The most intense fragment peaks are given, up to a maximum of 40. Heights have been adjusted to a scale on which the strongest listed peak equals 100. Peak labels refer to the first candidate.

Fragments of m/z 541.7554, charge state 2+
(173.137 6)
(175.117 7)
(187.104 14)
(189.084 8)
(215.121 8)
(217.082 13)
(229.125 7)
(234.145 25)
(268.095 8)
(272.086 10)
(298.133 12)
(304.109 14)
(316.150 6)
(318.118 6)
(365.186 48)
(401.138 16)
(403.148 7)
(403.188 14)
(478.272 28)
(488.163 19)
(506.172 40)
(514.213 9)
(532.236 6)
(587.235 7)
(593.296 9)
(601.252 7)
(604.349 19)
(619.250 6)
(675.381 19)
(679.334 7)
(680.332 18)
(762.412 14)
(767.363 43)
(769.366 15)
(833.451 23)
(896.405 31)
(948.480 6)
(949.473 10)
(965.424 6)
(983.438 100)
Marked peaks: y2 = 234.15, y3 = 365.19, y4 = 478.27, y5 = 593.30, y6 = 680.33, y7 = 767.36, y8 = 896.41, y9 = 983.44, b2 = 187.10, b3 = 316.15, b4 = 403.19, y9-H2O = 965.42, b6-H2O = 587.24, SE internal = 217.08
First choice: VSESSDIMSK
Estimated confidence: 0.99
PTMs: none; Explained intensity: 54%; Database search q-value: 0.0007; Measured neutral mass: 1081.496 Da; Peptide ends: one end was not made by the enzyme

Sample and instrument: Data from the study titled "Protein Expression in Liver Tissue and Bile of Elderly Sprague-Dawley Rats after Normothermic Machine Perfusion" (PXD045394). The specimen is from Rattus norvegicus. The study asks how donor age affects liver graft quality during normothermic ex vivo machine perfusion. Livers from 3- and 12-month-old rats were either perfused for 6 hours at 37 °C or kept in static cold storage as reference (6 per group). Liver tissue and bile after perfusion were analysed by label-free proteomics. Conditions of this sample: strain: Sprague-Dawley; material: liver tissue. Digest: trypsin. Data were collected on impact II.